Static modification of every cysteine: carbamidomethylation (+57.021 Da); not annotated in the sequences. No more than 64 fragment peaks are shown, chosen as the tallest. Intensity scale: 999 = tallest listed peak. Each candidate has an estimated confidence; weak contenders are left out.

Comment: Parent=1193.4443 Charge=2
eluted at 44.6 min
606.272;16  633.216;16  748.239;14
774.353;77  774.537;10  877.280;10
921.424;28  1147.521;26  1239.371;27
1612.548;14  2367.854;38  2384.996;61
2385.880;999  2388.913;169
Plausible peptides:
1) CEDDIDECSDPEFPAGCNQK, 0.90
Modifications: only the fixed ones | Elemental formula: C94H140N26O41S3 | Monoisotopic mass: 2384.8831 Da | Mass error: -3.8 ppm | Precursor neutral mass: 2384.874 Da
Matched peaks:
606.272;16 [y5]  633.216;16 [b5]  748.239;14 [b6]
774.353;77 [y7]  774.537;10 [?]  877.280;10 [b7]
921.424;28 [y8]  1147.521;26 [y10]  1239.371;27 [b10]
1612.548;14 [b13]  2367.854;38 [?]  2384.996;61 [?]
2385.880;999 [prec]  2388.913;169 [?]

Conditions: The protein sample was treated with trypsin for digestion. The measurements were made on timsTOF Pro.